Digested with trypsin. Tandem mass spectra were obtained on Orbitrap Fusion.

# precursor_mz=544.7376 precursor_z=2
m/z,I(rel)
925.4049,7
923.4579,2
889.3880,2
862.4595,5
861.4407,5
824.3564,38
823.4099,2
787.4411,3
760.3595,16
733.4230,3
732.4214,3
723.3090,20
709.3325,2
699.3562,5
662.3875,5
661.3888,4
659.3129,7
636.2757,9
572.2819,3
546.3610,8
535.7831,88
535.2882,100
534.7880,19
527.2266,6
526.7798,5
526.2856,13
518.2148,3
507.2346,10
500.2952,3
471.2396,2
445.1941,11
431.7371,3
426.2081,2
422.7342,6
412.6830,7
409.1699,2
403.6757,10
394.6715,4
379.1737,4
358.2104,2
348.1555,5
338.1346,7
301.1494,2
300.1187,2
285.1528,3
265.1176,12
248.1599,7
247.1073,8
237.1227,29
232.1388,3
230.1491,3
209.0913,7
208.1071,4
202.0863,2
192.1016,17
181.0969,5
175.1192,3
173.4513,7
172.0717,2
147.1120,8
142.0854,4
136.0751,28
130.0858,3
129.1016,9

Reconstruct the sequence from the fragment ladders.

The precursor appears at m/z 544.7376 with charge 2+; its neutral mass is 1087.461 Da.

y series (read from the C-terminus; start 19.018, water plus a proton):
y1 175.1192: +156.1014 = R
y2 232.1388: +57.0196 = G
y3 379.1737: +147.0349 = M(+15.99)
y4 507.2346: +128.0609 = Q
y5 636.2757: +129.0411 = E
y6 723.3090: +87.0333 = S
y7 824.3564: +101.0474 = T
y8 925.4049: +101.0485 = T
Going from the last y ion to the whole peptide (MH+): 163.06 = Y

It matches YTTSEQM(ox)GR, which is 1087.460 Da by calculation.

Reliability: 99%
Ion assignments: {"136.0751": "immonium Y", "175.1192": "y1", "232.1388": "y2", "237.1227": "a2", "247.1073": "b2-H2O", "265.1176": "b2", "348.1555": "b3-H2O", "379.1737": "y3", "403.6757": "y7-H2O^2", "412.6830": "y7^2", "507.2346": "y4", "572.2819": "y5-CH4SO", "636.2757": "y5", "659.3129": "y6-CH4SO", "723.3090": "y6", "760.3595": "y7-CH4SO", "824.3564": "y7", "925.4049": "y8"}